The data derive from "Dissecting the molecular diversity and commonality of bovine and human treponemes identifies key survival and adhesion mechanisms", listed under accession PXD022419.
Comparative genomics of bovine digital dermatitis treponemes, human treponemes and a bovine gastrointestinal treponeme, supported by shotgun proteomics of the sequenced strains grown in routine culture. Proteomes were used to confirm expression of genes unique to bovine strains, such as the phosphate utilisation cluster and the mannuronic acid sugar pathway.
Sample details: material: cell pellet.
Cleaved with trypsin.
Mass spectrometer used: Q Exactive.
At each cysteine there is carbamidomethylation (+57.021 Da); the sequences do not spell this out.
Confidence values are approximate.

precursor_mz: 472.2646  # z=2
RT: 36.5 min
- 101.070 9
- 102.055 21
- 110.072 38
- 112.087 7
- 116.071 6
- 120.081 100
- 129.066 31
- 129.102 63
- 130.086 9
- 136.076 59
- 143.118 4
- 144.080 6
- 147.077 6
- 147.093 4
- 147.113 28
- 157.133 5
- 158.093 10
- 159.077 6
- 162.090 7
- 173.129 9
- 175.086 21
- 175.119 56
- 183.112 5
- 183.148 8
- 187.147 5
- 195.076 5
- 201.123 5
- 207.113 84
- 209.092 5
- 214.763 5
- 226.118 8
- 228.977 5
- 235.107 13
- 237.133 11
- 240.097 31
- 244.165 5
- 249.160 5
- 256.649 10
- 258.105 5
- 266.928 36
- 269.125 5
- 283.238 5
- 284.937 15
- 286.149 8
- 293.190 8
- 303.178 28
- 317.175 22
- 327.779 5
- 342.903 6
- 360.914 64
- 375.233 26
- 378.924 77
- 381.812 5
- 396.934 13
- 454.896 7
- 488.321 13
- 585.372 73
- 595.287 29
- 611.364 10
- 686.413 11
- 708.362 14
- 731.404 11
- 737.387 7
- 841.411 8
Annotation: 585.372: y5; 175.119: y1; 240.097: b2-H2O; 375.233: y3; 102.055: a1; 488.321: y4; 686.413: y6; 158.093: y1-NH3; 101.070: imm(Q); 293.190: y5^2+; 112.087: imm(R-NH3); 258.105: b2
Candidate: EQTPLSLR - almost certain
Mods: none
Molecular formula: C40H70N12O14
Calculated mass: 942.5134 Da
Mass error: +1.3 ppm
Matched intensity: 22%
Backbone bonds with an ion: 5 of 7
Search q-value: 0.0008
Neutral mass: 942.515 Da
Order not fixed by the main ion series: E1-Q2, S6-L7